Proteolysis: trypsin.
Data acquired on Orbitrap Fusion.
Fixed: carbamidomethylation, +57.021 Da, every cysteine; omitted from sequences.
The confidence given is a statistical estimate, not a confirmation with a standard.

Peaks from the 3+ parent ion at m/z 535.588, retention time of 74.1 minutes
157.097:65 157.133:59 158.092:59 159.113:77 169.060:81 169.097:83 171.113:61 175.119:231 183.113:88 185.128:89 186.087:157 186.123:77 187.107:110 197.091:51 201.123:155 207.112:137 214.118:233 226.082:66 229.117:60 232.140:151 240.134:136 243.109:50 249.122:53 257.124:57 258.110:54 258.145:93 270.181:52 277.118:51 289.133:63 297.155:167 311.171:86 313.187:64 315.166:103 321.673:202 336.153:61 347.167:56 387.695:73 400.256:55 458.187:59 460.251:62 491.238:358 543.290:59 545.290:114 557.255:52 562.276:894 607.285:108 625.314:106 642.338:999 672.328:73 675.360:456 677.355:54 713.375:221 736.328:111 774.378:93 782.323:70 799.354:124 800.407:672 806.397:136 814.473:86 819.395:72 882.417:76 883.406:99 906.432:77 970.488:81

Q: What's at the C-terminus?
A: Arginine, R.

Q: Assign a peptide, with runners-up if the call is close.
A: VNVDENQMIAGQMR (confident, 99%)

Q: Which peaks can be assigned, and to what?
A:
175.12,y1+
491.24,y4+
562.28,y5+
675.36,y6+
806.40,y7+
214.12,b2+
313.19,b3+
557.26,b5+
799.35,b7+
158.09,y1-NH3+
289.13,y2-NH3+
197.09,b2-NH3+
782.32,b7-NH3+
186.12,a2+
257.12,internal AGQ
458.19,internal NVDE
Looks chimeric with: VSFEM[+15.9949]LDGR (2+, m/z 535.25): b2+ 187.11, y2+ 232.14, y3+ 347.17, y4+ 460.25, y5+ 607.29, y6+ 736.33